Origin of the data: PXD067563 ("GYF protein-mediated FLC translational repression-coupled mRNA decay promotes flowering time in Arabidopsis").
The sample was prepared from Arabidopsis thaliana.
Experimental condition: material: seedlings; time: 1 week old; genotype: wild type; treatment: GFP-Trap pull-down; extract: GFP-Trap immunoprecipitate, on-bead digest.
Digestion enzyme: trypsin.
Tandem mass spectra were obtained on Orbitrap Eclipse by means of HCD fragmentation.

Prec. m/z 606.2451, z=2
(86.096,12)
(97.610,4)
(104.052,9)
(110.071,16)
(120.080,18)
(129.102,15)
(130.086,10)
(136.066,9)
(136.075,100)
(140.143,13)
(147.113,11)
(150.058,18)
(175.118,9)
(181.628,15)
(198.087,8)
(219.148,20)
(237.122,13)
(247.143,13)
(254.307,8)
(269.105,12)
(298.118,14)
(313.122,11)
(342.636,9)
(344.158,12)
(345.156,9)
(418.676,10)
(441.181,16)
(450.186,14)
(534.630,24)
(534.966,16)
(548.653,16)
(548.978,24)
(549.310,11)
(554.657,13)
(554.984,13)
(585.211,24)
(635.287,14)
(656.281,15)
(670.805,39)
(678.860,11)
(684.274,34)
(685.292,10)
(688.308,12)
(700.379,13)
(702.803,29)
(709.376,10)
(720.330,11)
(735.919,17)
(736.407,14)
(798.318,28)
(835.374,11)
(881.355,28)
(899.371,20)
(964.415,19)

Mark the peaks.
150.058 = y1 +M, 313.122 = y2 +Y, 269.105 = b2 +HM, 585.211 = b6, 684.274 = b7 +V, 342.636 = b7^2+, 798.318 = b8 +N, 899.371 = b9 +T, 450.186 = b9^2+, 881.355 = b9-18, 441.181 = b9-18^2+, 656.281 = a7, 104.052 = Imm-M, 110.071 = Imm-H, 136.075 = Imm-Y

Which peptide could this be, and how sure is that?
HMDGSGVNTYM
Match confidence: very strong, 99%